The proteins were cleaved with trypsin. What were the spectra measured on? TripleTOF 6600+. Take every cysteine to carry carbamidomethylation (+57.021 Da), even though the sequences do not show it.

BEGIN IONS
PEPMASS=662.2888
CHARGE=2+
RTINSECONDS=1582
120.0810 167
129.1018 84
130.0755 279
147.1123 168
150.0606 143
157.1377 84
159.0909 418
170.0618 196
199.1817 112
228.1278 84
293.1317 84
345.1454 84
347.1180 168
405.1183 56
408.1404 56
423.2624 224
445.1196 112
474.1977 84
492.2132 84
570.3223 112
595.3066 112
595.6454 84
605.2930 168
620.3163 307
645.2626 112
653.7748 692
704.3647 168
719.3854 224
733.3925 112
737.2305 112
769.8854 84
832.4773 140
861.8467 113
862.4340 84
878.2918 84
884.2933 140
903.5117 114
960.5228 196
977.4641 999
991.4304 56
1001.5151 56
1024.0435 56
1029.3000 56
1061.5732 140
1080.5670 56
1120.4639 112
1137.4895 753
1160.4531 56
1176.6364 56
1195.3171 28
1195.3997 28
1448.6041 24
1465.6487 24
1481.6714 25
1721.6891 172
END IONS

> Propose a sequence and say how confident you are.
#1 WCDEYFYIK - confident

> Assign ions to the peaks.
F immonium 120.0810, y1-H2O 129.1018, y1 147.1123, W immonium 159.0909, b2 347.1180, internal DEY 408.1404, y3 423.2624, y4 570.3223, prec-NH3^2 653.7748, y5 733.3925, y6 862.4340, y7 977.4641, y8-NH3 1120.4639, y8 1137.4895
Apparently also in the isolation window: FDTGALVMVTGGR, charge 2, m/z 662.34; its peaks: b6 605.2930, y6 620.3163, b7 704.3647, y7 719.3854, y9 903.5117, y11 1061.5732